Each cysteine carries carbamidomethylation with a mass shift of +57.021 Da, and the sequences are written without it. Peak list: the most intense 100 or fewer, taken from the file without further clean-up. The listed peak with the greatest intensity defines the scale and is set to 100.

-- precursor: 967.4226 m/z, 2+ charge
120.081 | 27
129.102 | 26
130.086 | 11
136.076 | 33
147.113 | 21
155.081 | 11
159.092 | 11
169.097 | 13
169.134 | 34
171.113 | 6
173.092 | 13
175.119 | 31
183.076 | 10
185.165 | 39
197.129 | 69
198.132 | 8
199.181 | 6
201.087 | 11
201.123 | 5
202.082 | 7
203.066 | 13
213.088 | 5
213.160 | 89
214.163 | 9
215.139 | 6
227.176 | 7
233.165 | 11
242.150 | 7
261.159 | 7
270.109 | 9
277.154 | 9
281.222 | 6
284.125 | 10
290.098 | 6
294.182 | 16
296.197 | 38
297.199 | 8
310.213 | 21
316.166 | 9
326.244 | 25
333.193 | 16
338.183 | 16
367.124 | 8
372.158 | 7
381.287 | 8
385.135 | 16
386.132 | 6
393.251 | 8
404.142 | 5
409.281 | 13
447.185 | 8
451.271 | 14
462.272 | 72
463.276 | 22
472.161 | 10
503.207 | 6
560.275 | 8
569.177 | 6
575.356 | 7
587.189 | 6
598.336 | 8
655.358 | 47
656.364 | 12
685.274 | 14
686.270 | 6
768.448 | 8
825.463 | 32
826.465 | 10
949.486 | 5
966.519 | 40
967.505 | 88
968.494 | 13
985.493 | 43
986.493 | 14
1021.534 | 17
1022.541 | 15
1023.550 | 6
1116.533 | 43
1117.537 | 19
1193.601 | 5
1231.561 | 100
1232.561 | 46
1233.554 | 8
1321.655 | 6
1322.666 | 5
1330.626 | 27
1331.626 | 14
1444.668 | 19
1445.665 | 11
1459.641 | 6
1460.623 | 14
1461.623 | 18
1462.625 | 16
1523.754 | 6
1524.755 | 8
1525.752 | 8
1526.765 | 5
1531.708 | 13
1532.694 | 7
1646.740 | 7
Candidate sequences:
- EASDSNVDMCGIGFLYR (99%)
Mass error: -2.0 ppm
Intensity explained: 40%
Cleavages seen: 15 of 16
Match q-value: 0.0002
Neutral mass: 1932.831 Da
Matched peaks: 175.119 (y1) | 338.183 (y2) | 451.271 (y3) | 598.336 (y4) | 655.358 (y5) | 768.448 (y6) | 825.463 (y7) | 985.493 (y8) | 1116.533 (y9) | 1231.561 (y10) | 1330.626 (y11) | 1444.668 (y12) | 1531.708 (y13) | 1646.740 (y14) | 201.087 (b2) | 183.076 (b2-H2O) | 270.109 (b3-H2O) | 385.135 (b4-H2O) | 472.161 (b5-H2O) | 587.189 (b6-NH3) | 685.274 (b7-H2O) | 173.092 (a2) | 290.098 (SDS internal) | 404.142 (SDSN internal) | 120.081 (imm F) | 136.076 (imm Y) | 656.364 (y5 isotope) | 826.465 (y7 isotope) | 986.493 (y8 isotope) | 1117.537 (y9 isotope) | 1232.561 (y10 isotope) | 1233.554 (y10 2nd isotope) | 1331.626 (y11 isotope) | 1445.665 (y12 isotope)

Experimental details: Proteins were subjected to digestion with trypsin. Acquisition details: instrument Q Exactive HF, fragmentation HCD.